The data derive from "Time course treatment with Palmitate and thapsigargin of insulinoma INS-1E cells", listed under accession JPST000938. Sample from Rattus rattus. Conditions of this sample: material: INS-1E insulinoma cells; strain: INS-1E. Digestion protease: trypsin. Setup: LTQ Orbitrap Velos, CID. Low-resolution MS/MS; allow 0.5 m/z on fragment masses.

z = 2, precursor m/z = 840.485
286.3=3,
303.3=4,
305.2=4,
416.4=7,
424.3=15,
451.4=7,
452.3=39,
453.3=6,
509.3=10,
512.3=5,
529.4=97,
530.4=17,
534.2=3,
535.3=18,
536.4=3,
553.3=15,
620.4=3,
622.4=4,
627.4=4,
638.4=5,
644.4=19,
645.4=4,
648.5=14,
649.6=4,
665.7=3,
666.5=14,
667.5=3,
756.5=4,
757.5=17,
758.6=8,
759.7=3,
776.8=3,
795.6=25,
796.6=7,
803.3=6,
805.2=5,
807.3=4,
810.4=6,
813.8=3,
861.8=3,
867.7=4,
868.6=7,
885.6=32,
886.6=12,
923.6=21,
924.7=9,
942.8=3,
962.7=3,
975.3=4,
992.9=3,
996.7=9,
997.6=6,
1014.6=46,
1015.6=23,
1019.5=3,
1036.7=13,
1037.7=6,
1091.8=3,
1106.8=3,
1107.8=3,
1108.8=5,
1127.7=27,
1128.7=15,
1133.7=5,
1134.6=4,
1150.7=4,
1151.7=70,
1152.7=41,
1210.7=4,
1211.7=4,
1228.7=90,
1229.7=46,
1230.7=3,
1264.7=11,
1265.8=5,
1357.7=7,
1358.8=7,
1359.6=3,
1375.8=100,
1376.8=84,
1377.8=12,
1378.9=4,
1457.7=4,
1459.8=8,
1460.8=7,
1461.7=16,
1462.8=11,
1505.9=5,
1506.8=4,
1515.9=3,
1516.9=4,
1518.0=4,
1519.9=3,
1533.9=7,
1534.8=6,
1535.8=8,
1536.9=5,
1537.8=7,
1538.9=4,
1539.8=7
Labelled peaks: 303.3 y2 +QR | 416.4 y3 +L | 529.4 y4 +L | 644.4 y5 +D | 757.5 y6 +I | 885.6 y7 +Q | 1014.6 y8 +E | 1127.7 y9 +I | 1228.7 y10 +T | 452.3 b1 +(itraq8)-F | 553.3 b2 +T | 666.5 b3 +I | 795.6 b4 +E | 923.6 b5 +Q | 1036.7 b6 +I | 1151.7 b7 +D | 1264.7 b8 +L | 1505.9 b10 +LQ | 286.3 y2-17 | 627.4 y5-17 | 868.6 y7-17 | 996.7 y8-18 | 1210.7 y10-18 | 535.3 b2-18 | 648.5 b3-18 | 1133.7 b7-18 | 424.3 a1 | 638.4 a3 | 453.3 b1 M+1 | 530.4 y4 M+1 | 645.4 y5 M+1 | 649.6 b3-18 M+1 | 667.5 b3 M+1 | 758.6 y6 M+1 | 796.6 b4 M+1 | 886.6 y7 M+1 | 924.7 b5 M+1 | 1015.6 y8 M+1 | 1037.7 b6 M+1 | 1128.7 y9 M+1 | 1152.7 b7 M+1 | 1229.7 y10 M+1 | 1265.8 b8 M+1 | 1506.8 b10 M+1
First choice: (itraq8)-FTIEQIDLLQR (0.99)
Formula: C69[13C]7H126N19[15N]O22; Monoisotopic mass: 1678.9561 Da; Share of listed intensity explained: 65%; Protein: Homeobox containing 1 (Hmbox1, A0A8I5Y5F7); Measured neutral mass: 1678.955 Da; Order not fixed by the main ion series: none